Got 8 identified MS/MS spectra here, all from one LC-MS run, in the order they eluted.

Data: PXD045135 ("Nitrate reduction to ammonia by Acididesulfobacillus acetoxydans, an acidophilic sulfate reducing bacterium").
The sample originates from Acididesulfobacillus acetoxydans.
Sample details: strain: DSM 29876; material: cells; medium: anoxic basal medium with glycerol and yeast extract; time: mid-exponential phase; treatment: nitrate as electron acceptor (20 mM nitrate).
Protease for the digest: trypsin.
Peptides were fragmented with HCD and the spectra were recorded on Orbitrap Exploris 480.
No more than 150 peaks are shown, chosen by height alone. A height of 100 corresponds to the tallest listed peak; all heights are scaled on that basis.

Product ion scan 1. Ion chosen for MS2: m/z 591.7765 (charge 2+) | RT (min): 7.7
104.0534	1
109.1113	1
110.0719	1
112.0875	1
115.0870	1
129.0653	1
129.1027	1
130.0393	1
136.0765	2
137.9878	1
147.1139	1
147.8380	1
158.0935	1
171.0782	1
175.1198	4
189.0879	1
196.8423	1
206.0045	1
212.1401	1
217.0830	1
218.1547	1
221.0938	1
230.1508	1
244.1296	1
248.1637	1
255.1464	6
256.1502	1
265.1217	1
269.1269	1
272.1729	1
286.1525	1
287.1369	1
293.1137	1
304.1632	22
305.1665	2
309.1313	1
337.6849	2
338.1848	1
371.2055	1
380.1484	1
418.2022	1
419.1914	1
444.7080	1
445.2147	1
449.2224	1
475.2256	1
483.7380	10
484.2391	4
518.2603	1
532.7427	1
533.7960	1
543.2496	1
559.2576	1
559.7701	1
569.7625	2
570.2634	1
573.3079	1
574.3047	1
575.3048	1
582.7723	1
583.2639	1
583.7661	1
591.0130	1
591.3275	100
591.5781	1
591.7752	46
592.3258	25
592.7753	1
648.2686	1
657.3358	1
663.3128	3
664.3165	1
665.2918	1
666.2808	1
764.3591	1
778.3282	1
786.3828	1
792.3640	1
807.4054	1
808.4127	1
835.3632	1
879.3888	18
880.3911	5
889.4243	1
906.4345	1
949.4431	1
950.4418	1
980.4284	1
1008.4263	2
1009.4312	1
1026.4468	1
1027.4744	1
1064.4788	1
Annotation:
| m/z | ion |
|---|---|
| 175.1198 | y(1) |
| 304.1632 | y(2) |
| 419.1914 | y(3) |
| 518.2603 | y(4) |
| 337.6849 | y(5)^2 |
| 483.7380 | y(7)^2 |
| 217.0830 | b(2) |
| 380.1484 | b(3) |
| 665.2918 | b(5) |
| 764.3591 | b(6) |
| 879.3888 | b(7) |
| 1008.4263 | b(8) |
| 158.0935 | y(1)-NH3 |
| 286.1525 | y(2)-H2O |
| 287.1369 | y(2)-NH3 |
| 657.3358 | y(5)-NH3 |
| 786.3828 | y(6)-NH3 |
| 949.4431 | y(7)-NH3 |
| 475.2256 | y(7)-NH3^2 |
| 1064.4788 | y(8)-NH3 |
| 532.7427 | y(8)-NH3^2 |
| 648.2686 | b(5)-NH3 |
| 189.0879 | a(2) |
| 582.7723 | precursor-H2O^2 |
| 583.2639 | precursor-NH3^2 |
| 591.7752 | precursor^2 |
| 265.1217 | YE-CO internal |
| 293.1137 | YE internal |
| 371.2055 | RVD internal |
| 112.0875 | immonium R-NH3 |
| 136.0765 | immonium Y |
| 305.1665 | y(2) iso1 |
| 338.1848 | y(5)^2 iso1 |
| 484.2391 | y(7)^2 iso1 |
| 583.7661 | precursor-NH3^2 iso1 |
| 880.3911 | b(7) iso1 |
| 950.4418 | y(7)-NH3 iso1 |
| 1009.4312 | b(8) iso1 |
Peptide: TDYERVDER
Reliability: firm
Molecular formula: C48H75N15O20
Calculated monoisotopic mass: 1181.5313 Da
Mass error: +6.1 ppm
Protein match: Metallo-beta-lactamase super protein (DEACI_0683, A0A8S0WLJ8)
Stretches of unproven order: T1-D2

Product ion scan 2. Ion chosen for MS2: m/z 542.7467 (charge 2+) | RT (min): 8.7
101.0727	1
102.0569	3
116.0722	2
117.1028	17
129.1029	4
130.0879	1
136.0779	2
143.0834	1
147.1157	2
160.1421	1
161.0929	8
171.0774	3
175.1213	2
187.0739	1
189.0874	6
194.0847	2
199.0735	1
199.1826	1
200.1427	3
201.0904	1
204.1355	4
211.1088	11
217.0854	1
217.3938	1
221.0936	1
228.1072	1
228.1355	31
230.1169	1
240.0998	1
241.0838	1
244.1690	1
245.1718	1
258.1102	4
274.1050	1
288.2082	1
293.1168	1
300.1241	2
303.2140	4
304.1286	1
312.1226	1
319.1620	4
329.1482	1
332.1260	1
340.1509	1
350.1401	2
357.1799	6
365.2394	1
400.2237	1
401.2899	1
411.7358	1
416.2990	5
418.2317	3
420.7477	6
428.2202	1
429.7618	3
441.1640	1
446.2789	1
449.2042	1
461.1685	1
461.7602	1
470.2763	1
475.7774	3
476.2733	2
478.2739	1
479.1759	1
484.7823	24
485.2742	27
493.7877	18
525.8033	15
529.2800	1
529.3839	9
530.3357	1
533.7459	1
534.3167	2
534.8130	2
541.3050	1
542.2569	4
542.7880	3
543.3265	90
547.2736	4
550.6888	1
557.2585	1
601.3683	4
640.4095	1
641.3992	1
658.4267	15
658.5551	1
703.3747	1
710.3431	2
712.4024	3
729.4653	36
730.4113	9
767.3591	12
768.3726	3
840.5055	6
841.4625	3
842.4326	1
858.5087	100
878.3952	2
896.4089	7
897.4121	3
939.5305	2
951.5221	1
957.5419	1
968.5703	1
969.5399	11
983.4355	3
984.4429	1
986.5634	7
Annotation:
| m/z | ion |
|---|---|
| 147.1157 | y(1) |
| 204.1355 | y(2) |
| 319.1620 | y(3) |
| 418.2317 | y(4) |
| 547.2736 | y(5) |
| 710.3431 | y(6) |
| 767.3591 | y(7) |
| 896.4089 | y(8) |
| 983.4355 | y(9) |
| 189.0874 | b(2) |
| 129.1029 | y(1)-H2O |
| 130.0879 | y(1)-NH3 |
| 400.2237 | y(4)-H2O |
| 878.3952 | y(8)-H2O |
| 171.0774 | b(2)-H2O |
| 300.1241 | b(3)-H2O |
| 161.0929 | a(2) |
| 533.7459 | precursor-H2O^2 |
| 102.0569 | immonium E |
| 136.0779 | immonium Y |
| 897.4121 | y(8) iso1 |
| 984.4429 | y(9) iso1 |
Peptide: TSEGYEVDGK
Reliability: good
Molecular formula: C45H69N11O20
Calculated monoisotopic mass: 1083.4720 Da
Mass error: +6.3 ppm
Protein match: CRISPR-associated protein Cas5, N-terminal (DEACI_0125, A0A8S0Y4B0)
Stretches of unproven order: none
Apparently also in the isolation window: VQEAEIIRK, charge 2, m/z 543.32; its peaks: b(2) 228.1355, y(2) 303.2140, b(3) 357.1799, y(3) 416.2990, y(4) 529.3839, b(5) 557.2585, y(5) 658.4267, y(6) 729.4653, y(7) 858.5087, b(8) 939.5305, y(8) 986.5634

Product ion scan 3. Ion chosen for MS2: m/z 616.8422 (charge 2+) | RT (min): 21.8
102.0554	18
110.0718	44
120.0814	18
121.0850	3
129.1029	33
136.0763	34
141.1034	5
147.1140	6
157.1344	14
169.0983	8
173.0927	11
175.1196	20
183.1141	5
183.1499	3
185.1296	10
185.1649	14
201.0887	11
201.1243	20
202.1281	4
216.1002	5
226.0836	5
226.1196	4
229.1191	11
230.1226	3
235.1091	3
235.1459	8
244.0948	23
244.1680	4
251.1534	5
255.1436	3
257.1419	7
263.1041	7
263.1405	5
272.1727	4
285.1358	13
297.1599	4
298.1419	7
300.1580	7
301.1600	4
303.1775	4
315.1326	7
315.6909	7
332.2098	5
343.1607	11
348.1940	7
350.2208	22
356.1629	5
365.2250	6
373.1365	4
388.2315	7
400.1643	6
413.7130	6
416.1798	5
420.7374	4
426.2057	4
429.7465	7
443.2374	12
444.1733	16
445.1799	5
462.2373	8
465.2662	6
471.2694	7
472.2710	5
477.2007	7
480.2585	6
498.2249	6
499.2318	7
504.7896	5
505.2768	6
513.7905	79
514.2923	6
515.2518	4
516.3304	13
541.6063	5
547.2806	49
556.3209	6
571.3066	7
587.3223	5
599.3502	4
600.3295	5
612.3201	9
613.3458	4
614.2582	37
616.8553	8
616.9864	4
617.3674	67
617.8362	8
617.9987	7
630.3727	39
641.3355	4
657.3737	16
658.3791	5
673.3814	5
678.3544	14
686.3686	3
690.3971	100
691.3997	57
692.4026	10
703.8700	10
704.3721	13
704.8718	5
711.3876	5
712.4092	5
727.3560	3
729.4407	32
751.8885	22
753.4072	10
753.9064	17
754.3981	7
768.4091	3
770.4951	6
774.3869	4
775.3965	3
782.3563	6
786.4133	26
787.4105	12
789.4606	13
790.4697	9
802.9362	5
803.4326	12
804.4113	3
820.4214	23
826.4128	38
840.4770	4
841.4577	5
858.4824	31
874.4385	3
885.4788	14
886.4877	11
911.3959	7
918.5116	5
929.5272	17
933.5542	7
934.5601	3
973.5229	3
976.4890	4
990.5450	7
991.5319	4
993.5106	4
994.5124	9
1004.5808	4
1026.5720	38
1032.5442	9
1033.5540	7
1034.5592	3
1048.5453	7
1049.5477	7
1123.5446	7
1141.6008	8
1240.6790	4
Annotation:
| m/z | ion |
|---|---|
| 175.1196 | y(1) |
| 272.1727 | y(2) |
| 443.2374 | y(4) |
| 556.3209 | y(5) |
| 657.3737 | y(6) |
| 786.4133 | y(7) |
| 885.4788 | y(8) |
| 1048.5453 | y(9) |
| 185.1296 | b(2) |
| 348.1940 | b(3) |
| 255.1436 | y(2)-NH3 |
| 768.4091 | y(7)-H2O |
| 157.1344 | a(2) |
| 102.0554 | immonium E |
| 136.0763 | immonium Y |
| 658.3791 | y(6) iso1 |
| 787.4105 | y(7) iso1 |
| 886.4877 | y(8) iso1 |
| 1049.5477 | y(9) iso1 |
Peptide: ALYVETIGNPR
Reliability: good
Molecular formula: C55H89N15O17
Calculated monoisotopic mass: 1231.6561 Da
Mass error: +11.2 ppm
Protein match: O-succinylhomoserine sulfhydrylase (DEACI_1036, A0A8S0VW37)
Stretches of unproven order: A1-L2, G8-N9
Apparently also in the isolation window: AENEVPIGFTR, charge 2, m/z 616.82; its peaks: b(2) 201.0887, b(3) 315.1326, b(4) 444.1733, y(4) 480.2585, y(6) 690.3971, y(7) 789.4606, y(8) 918.5116, y(9) 1032.5442

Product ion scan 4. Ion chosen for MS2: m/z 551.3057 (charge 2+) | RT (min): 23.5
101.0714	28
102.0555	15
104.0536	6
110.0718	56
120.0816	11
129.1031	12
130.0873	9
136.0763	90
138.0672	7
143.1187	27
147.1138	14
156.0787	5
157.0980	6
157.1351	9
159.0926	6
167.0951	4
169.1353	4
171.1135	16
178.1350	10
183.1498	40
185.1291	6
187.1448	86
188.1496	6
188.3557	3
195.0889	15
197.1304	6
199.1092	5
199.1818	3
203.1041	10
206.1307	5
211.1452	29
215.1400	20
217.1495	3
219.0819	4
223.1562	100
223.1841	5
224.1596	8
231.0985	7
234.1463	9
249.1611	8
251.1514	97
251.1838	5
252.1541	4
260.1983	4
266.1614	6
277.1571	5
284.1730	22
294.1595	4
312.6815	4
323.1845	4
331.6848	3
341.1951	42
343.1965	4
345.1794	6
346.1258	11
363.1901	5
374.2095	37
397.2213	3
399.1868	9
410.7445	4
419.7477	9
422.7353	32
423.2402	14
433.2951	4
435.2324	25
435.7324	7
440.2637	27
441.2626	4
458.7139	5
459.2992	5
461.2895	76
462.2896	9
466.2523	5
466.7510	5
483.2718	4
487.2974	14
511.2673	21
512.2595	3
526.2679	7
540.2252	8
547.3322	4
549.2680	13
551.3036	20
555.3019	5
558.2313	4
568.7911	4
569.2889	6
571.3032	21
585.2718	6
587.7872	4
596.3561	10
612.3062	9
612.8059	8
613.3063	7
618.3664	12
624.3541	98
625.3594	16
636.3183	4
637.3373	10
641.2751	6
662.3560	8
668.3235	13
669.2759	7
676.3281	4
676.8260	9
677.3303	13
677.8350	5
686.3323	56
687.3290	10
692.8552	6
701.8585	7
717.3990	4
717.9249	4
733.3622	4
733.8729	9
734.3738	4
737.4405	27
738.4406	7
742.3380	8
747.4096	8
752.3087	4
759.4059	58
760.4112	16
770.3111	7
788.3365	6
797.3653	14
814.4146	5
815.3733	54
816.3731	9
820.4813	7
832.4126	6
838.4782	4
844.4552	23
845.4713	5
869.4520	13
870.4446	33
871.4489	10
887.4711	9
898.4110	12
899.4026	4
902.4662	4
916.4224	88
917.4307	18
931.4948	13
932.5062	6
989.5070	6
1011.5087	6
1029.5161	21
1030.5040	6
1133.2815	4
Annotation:
| m/z | ion |
|---|---|
| 147.1138 | y(1) |
| 234.1463 | y(2) |
| 363.1901 | y(3) |
| 549.2680 | y(4) |
| 662.3560 | y(5) |
| 331.6848 | y(5)^2 |
| 759.4059 | y(6) |
| 887.4711 | y(7) |
| 215.1400 | b(2) |
| 343.1965 | b(3) |
| 129.1031 | y(1)-H2O |
| 130.0873 | y(1)-NH3 |
| 345.1794 | y(3)-H2O |
| 869.4520 | y(7)-H2O |
| 870.4446 | y(7)-NH3 |
| 435.2324 | y(7)-H2O^2 |
| 197.1304 | b(2)-H2O |
| 187.1448 | a(2) |
| 551.3036 | precursor^2 |
| 101.0714 | immonium Q |
| 102.0555 | immonium E |
| 159.0926 | immonium W |
| 188.1496 | a(2) iso1 |
| 435.7324 | y(7)-H2O^2 iso1 |
| 760.4112 | y(6) iso1 |
| 871.4489 | y(7)-NH3 iso1 |
Peptide: TIQPLWESK
Reliability: firm
Molecular formula: C51H80N12O15
Calculated monoisotopic mass: 1100.5866 Da
Mass error: +9.3 ppm
Protein match: Dimethyl sulfoxide reductase DmsA (DEACI_1722, A0A8S0WHC7)
Stretches of unproven order: T1-I2
Apparently also in the isolation window: HIPIYLTEDMVGHK, charge 3, m/z 551.62; its peaks: b(2) 251.1514, y(2) 284.1730, y(3) 341.1951, y(4) 440.2637, b(4) 461.2895, y(5) 571.3032, b(5) 624.3541, y(6) 686.3323, b(6) 737.4405, y(7) 815.3733, y(8) 916.4224, y(9) 1029.5161

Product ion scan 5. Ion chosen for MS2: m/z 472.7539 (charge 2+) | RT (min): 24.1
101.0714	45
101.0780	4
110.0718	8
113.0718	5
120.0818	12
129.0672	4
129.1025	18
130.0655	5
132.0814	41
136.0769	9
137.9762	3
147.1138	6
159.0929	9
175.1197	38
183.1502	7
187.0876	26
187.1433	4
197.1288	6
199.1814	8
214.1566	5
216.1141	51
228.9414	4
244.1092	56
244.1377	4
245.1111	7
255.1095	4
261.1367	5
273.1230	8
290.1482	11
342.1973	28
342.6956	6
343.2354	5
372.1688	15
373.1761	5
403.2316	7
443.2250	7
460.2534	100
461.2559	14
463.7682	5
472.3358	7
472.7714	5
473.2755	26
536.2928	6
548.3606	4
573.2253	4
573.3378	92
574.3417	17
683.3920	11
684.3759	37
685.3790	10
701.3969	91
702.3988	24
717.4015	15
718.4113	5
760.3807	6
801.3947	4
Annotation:
| m/z | ion |
|---|---|
| 175.1197 | y(1) |
| 290.1482 | y(2) |
| 403.2316 | y(3) |
| 460.2534 | y(4) |
| 573.3378 | y(5) |
| 701.3969 | y(6) |
| 244.1092 | b(2) |
| 372.1688 | b(3) |
| 273.1230 | y(2)-NH3 |
| 443.2250 | y(4)-NH3 |
| 683.3920 | y(6)-H2O |
| 684.3759 | y(6)-NH3 |
| 342.1973 | y(6)-H2O^2 |
| 216.1141 | a(2) |
| 101.0714 | immonium Q |
| 159.0929 | immonium W |
| 245.1111 | b(2) iso1 |
| 342.6956 | y(6)-H2O^2 iso1 |
| 373.1761 | b(3) iso1 |
| 461.2559 | y(4) iso1 |
| 574.3417 | y(5) iso1 |
| 685.3790 | y(6)-NH3 iso1 |
| 702.3988 | y(6) iso1 |
Peptide: GWQIGIDR
Reliability: firm
Molecular formula: C42H65N13O12
Calculated monoisotopic mass: 943.4876 Da
Mass error: +6.0 ppm
Protein match: Ribosome maturation factor RimM (rimM, A0A8S0WHH7)
Stretches of unproven order: G1-W2

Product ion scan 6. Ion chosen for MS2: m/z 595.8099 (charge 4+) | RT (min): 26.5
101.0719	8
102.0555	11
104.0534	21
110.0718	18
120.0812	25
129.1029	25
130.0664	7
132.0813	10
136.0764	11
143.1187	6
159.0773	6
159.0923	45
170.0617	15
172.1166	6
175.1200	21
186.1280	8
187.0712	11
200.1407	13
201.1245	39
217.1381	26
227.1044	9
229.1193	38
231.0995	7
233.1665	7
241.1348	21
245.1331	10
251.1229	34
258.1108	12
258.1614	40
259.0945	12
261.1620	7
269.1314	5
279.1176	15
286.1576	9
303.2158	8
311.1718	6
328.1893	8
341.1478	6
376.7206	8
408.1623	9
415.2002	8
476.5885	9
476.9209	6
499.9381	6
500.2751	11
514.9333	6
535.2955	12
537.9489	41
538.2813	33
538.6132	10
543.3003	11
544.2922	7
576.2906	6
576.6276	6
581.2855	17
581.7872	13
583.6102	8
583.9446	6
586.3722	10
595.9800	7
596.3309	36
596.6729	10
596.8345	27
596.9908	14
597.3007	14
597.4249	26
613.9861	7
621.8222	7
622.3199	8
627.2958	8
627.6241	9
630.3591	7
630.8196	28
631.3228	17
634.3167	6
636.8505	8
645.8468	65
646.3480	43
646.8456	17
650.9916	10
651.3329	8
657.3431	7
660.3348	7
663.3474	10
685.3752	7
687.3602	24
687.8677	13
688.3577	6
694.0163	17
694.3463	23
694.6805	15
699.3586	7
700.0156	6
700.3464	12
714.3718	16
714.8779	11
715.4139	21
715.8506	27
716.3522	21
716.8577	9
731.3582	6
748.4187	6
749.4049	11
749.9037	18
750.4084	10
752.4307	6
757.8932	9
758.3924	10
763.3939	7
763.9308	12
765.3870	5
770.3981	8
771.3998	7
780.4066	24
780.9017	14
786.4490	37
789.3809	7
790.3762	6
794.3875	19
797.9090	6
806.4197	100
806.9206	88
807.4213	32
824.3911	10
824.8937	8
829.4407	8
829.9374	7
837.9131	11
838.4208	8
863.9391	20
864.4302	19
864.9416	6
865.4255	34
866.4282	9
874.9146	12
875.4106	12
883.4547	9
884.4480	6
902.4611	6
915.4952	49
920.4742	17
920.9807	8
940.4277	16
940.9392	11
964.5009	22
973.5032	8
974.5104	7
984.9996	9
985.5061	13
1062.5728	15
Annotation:
| m/z | ion |
|---|---|
| 175.1200 | y(1) |
| 660.3348 | y(5) |
| 789.3809 | y(6) |
| 902.4611 | y(7) |
| 973.5032 | y(8) |
| 749.4049 | y(13)^2 |
| 499.9381 | y(13)^3 |
| 543.3003 | b(4) |
| 797.9090 | y(14)-H2O^2 |
| 865.4255 | b(7)-H2O |
| 101.0719 | immonium Q |
| 102.0555 | immonium E |
| 159.0923 | immonium W |
| 500.2751 | y(13)^3 iso1 |
| 749.9037 | y(13)^2 iso1 |
| 750.4084 | y(13)^2 iso2 |
| 866.4282 | b(7)-H2O iso1 |
| 974.5104 | y(8) iso1 |
Peptide: KWVEPQDPEVAKAIELEENR
Reliability: good
Molecular formula: C105H166N28O35
Calculated monoisotopic mass: 2379.2070 Da
Mass error: +1.4 ppm
Protein match: Serine hydroxymethyltransferase (glyA, A0A8S0W6D0)
Stretches of unproven order: K1-E4, P5-D7, P8-K12, L16-N19
Apparently also in the isolation window: DIVAMQGPFSK, charge 2, m/z 596.80; its peaks: b(2) 229.1193, b(3) 328.1893, y(5) 535.2955, y(6) 663.3474, y(7) 794.3875, y(9) 964.5009

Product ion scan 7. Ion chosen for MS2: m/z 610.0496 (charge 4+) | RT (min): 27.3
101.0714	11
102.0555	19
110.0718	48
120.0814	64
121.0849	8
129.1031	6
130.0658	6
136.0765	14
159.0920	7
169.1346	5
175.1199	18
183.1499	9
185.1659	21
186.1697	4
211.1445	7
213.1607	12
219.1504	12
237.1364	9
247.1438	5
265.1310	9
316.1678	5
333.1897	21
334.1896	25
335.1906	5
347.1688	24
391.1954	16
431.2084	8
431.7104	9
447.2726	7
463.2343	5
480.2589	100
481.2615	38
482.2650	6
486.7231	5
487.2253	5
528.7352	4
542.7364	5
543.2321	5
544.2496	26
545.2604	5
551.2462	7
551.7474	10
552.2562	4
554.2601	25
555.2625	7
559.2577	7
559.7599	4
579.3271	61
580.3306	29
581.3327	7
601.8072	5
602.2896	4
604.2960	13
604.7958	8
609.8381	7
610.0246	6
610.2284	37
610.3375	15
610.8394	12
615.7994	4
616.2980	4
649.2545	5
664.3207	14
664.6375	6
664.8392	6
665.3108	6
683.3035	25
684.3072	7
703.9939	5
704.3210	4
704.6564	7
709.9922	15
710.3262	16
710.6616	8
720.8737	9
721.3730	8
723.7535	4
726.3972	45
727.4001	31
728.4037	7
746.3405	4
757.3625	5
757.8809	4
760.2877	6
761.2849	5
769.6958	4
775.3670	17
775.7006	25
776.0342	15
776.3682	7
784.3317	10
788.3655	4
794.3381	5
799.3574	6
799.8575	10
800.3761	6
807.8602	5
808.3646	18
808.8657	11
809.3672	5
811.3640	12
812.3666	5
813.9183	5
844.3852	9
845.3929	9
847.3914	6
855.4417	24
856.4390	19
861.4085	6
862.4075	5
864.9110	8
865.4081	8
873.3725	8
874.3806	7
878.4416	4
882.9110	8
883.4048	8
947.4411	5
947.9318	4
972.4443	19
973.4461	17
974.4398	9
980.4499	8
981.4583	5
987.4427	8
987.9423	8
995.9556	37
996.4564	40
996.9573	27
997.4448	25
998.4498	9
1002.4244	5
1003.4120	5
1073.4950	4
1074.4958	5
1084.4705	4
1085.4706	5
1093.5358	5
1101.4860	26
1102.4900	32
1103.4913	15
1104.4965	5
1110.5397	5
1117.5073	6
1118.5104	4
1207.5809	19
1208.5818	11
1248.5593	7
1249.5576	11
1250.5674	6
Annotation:
| m/z | ion |
|---|---|
| 175.1199 | y(1) |
| 391.1954 | y(3) |
| 554.2601 | y(4) |
| 683.3035 | y(5) |
| 811.3640 | y(6) |
| 997.4448 | y(7) |
| 1110.5397 | y(8) |
| 1207.5809 | y(9) |
| 604.2960 | y(9)^2 |
| 487.2253 | y(11)^3 |
| 847.3914 | y(13)^2 |
| 882.9110 | y(14)^2 |
| 947.4411 | y(15)^2 |
| 995.9556 | y(16)^2 |
| 709.9922 | y(17)^3 |
| 775.3670 | y(19)^3 |
| 211.1445 | b(2) |
| 447.2726 | b(4) |
| 1093.5358 | b(10) |
| 615.7994 | b(11)^2 |
| 664.3207 | b(12)^2 |
| 720.8737 | b(13)^2 |
| 813.9183 | b(14)^2 |
| 794.3381 | y(6)-NH3 |
| 987.4427 | y(16)-NH3^2 |
| 726.3972 | b(7)-H2O |
| 183.1499 | a(2) |
| 334.1896 | PVH internal |
| 463.2343 | VHPE internal |
| 101.0714 | immonium Q |
| 102.0555 | immonium E |
| 110.0718 | immonium H |
| 120.0814 | immonium F |
| 136.0765 | immonium Y |
| 159.0920 | immonium W |
| 121.0849 | immonium F iso1 |
| 335.1906 | PVH internal iso1 |
| 555.2625 | y(4) iso1 |
| 604.7958 | y(9)^2 iso1 |
| 616.2980 | b(11)^2 iso1 |
| 684.3072 | y(5) iso1 |
| 710.3262 | y(17)^3 iso1 |
| 710.6616 | y(17)^3 iso2 |
| 721.3730 | b(13)^2 iso1 |
| 727.4001 | b(7)-H2O iso1 |
| 728.4037 | b(7)-H2O iso2 |
| 775.7006 | y(19)^3 iso1 |
| 776.0342 | y(19)^3 iso2 |
| 776.3682 | y(19)^3 iso3 |
| 812.3666 | y(6) iso1 |
| 883.4048 | y(14)^2 iso1 |
| 987.9423 | y(16)-NH3^2 iso1 |
| 996.4564 | y(16)^2 iso1 |
| 996.9573 | y(16)^2 iso2 |
| 998.4498 | y(7) iso1 |
| 1208.5818 | y(9) iso1 |
Peptide: LPVHPEAFSDHPLWQEYSER
Reliability: firm
Molecular formula: C112H157N29O33
Calculated monoisotopic mass: 2436.1499 Da
Mass error: +8.0 ppm
Protein match: Sulphite reductase, subunit A (DEACI_4025, A0A8S0WIA2)
Stretches of unproven order: F8-S9, S18-E19

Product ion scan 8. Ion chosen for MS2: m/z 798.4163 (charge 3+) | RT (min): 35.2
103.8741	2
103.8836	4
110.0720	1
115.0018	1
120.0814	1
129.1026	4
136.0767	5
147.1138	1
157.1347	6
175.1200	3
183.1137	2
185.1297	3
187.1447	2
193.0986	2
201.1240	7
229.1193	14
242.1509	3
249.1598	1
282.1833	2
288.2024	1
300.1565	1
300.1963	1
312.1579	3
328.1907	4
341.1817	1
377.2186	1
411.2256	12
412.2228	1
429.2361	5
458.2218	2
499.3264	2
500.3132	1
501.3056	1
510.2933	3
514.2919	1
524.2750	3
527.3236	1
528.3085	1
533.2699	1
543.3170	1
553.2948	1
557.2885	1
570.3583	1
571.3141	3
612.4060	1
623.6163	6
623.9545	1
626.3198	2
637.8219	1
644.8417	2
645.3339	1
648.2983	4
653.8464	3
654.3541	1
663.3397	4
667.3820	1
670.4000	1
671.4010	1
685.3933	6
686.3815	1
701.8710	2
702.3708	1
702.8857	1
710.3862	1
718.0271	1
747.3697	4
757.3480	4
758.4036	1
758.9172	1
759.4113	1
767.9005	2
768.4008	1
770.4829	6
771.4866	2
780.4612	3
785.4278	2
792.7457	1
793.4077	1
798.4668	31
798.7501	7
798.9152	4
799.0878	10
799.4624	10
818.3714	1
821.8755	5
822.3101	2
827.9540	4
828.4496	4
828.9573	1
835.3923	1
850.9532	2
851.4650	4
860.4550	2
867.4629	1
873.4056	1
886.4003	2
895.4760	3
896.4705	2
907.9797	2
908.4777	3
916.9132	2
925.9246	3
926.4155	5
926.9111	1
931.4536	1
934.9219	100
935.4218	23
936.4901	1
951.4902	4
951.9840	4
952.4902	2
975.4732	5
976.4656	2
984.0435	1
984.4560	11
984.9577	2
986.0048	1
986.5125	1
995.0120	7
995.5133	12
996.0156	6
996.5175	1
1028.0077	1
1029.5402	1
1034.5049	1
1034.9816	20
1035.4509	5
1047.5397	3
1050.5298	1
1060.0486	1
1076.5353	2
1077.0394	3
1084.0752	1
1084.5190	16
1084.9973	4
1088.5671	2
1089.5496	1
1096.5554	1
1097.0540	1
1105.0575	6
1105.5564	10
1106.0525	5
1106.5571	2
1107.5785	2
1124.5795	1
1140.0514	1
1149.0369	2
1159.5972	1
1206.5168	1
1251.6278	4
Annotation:
| m/z | ion |
|---|---|
| 175.1200 | y(1) |
| 288.2024 | y(2) |
| 514.2919 | y(4) |
| 670.4000 | y(5) |
| 785.4278 | y(6) |
| 1047.5397 | y(8) |
| 524.2750 | y(8)^2 |
| 645.3339 | y(10)^2 |
| 701.8710 | y(11)^2 |
| 758.4036 | y(12)^2 |
| 850.9532 | y(14)^2 |
| 907.9797 | y(15)^2 |
| 951.4902 | y(16)^2 |
| 995.0120 | y(17)^2 |
| 1076.5353 | y(18)^2 |
| 718.0271 | y(18)^3 |
| 1105.0575 | y(19)^2 |
| 185.1297 | b(2) |
| 242.1509 | b(3) |
| 986.0048 | y(17)-H2O^2 |
| 1096.5554 | y(19)-NH3^2 |
| 931.4536 | b(17)-H2O^2 |
| 157.1347 | a(2) |
| 792.7457 | precursor-NH3^3 |
| 120.0814 | immonium F |
| 136.0767 | immonium Y |
| 671.4010 | y(5) iso1 |
| 702.3708 | y(11)^2 iso1 |
| 908.4777 | y(15)^2 iso1 |
| 951.9840 | y(16)^2 iso1 |
| 952.4902 | y(16)^2 iso2 |
| 986.5125 | y(17)-H2O^2 iso1 |
| 995.5133 | y(17)^2 iso1 |
| 996.0156 | y(17)^2 iso2 |
| 996.5175 | y(17)^2 iso3 |
| 1077.0394 | y(18)^2 iso1 |
| 1097.0540 | y(19)-NH3^2 iso1 |
| 1105.5564 | y(19)^2 iso1 |
| 1106.0525 | y(19)^2 iso2 |
| 1106.5571 | y(19)^2 iso3 |
Peptide: ALGYSSNGQILELFDDRPEIR
Reliability: good
Molecular formula: C105H165N29O35
Calculated monoisotopic mass: 2392.2023 Da
Mass error: +10.3 ppm
Protein match: DNA-directed RNA polymerase subunit beta (rpoB, A0A8S0VVU2)
Stretches of unproven order: A1-L2, G8-Q9, E12-L13, F14-D15, P18-E19
Apparently also in the isolation window: YISDRFLPDKAIDLVDEAASR, charge 3, m/z 798.75; its peaks: y(5) 533.2699, y(6) 648.2983, y(7) 747.3697, y(9) 975.4732, y(10) 1088.5671, y(11) 1159.5972